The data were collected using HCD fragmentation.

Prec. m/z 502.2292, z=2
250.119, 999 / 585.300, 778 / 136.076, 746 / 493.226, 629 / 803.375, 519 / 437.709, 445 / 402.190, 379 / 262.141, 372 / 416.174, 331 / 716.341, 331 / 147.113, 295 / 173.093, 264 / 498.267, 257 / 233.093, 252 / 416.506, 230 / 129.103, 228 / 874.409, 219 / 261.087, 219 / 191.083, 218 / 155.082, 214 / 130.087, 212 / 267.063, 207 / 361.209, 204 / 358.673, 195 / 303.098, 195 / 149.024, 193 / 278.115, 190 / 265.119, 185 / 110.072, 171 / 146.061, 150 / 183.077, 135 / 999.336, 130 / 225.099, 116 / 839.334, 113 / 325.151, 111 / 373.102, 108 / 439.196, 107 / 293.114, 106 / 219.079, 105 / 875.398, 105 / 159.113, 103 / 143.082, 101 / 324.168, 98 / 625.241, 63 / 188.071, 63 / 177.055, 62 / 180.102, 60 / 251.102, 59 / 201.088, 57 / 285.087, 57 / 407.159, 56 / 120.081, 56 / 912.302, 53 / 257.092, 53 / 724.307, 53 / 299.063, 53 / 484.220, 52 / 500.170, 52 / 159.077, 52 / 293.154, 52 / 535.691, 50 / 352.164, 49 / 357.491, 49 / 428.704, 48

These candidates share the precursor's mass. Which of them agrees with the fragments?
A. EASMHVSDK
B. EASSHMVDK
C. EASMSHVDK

Answer: C, EASMSHVDK. Matched b and y ions stand at 11 for A, 10 for B and 13 for C.

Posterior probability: 99%
Peak labels: imm H at 110.072, y1-H2O at 129.103, y1-NH3 at 130.087, y1 at 147.113, int. AS at 159.077, a2 at 173.093, b2-H2O at 183.077, int. SM-CO at 191.083, b2 at 201.088, int. SM at 219.079, int. SH at 225.099, y2 at 262.141, y5++ at 293.154, int. SHV at 324.168, int. HVD at 352.164, y6++ at 358.673, y3 at 361.209, y7++ at 402.190, y8-H2O++ at 428.704, y8++ at 437.709, int. SHVD at 439.196, precursor-H2O++ at 493.226, y4 at 498.267, y5 at 585.300, b6-H2O at 625.241, y6 at 716.341, b7-H2O at 724.307, y7 at 803.375, b8-H2O at 839.334, y8 at 874.409